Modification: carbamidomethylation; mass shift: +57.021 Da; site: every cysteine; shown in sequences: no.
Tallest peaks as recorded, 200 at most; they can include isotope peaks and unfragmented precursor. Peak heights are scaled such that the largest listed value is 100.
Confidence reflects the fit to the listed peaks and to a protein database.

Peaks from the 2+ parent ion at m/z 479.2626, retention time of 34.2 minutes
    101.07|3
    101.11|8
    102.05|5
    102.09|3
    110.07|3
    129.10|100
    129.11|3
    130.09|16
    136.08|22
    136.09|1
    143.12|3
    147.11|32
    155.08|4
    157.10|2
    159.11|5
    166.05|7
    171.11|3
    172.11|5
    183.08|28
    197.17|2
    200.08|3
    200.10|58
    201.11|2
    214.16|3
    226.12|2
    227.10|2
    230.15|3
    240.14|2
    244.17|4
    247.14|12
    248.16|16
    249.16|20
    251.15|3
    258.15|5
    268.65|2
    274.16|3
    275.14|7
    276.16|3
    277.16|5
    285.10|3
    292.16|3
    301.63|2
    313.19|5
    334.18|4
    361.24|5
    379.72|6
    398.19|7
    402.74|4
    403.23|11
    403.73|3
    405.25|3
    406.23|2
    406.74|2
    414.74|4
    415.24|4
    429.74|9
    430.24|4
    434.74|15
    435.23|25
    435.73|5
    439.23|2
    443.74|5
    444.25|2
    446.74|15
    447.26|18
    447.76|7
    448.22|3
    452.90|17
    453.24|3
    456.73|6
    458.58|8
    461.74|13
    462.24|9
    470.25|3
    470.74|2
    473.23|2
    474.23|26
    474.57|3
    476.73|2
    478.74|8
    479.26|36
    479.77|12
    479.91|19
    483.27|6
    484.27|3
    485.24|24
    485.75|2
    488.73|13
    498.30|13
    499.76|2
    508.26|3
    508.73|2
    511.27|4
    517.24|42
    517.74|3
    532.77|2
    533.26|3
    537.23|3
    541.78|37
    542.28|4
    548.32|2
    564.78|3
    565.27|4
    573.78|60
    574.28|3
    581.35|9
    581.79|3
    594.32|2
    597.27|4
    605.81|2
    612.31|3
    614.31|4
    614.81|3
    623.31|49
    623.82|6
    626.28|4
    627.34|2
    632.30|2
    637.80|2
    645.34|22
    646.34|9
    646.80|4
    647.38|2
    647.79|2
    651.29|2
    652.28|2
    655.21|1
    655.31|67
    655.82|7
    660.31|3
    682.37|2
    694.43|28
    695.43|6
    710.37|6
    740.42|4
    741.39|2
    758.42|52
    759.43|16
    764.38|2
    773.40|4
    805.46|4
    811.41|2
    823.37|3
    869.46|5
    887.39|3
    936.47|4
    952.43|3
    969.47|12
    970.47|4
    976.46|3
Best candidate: AQIM(ox)HLTK (almost certain)
PTMs: oxidation on M4 | Formula: C41H72N12O12S | Monoisotopic mass: 956.5113 Da | Mass error: -0.7 ppm | Cleavages seen: 7 of 7 | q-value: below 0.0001 | Neutral mass: 956.511 Da
Matched peaks: 101.07 Q immonium, 101.11 K immonium, 110.07 H immonium, 129.10 y1-H2O, 130.09 y1-NH3, 147.11 y1, 172.11 a2, 183.08 b2-NH3, 200.10 b2, 201.11 b2 isotope, 230.15 y2-H2O, 248.16 y2, 313.19 b3, 361.24 y3, 379.72 y6²⁺, 398.19 internal-IM(ox)H, 434.74 y7-H2O²⁺, 435.23 y7-NH3²⁺, 435.73 y7-NH3²⁺ isotope, 443.74 y7²⁺, 444.25 y7²⁺ isotope, 447.26 parent-CH4SO²⁺, 447.76 parent-CH4SO²⁺ isotope, 470.25 parent-H2O²⁺, 479.26 parent²⁺, 479.77 parent²⁺ isotope, 498.30 y4, 511.27 internal-IM(ox)HL, 597.27 b5, 645.34 y5, 646.34 y5 isotope, 682.37 a6, 694.43 y6-CH4SO, 695.43 y6-CH4SO isotope, 710.37 b6, 740.42 y6-H2O, 741.39 y6-NH3, 758.42 y6, 759.43 y6 isotope, 811.41 b7, 869.46 y7-NH3

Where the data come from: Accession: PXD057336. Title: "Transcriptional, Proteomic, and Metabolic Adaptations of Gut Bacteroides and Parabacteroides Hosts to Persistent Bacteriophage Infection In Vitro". Digested with trypsin. Spectra were acquired by HCD fragmentation; the instrument was Orbitrap Exploris 480.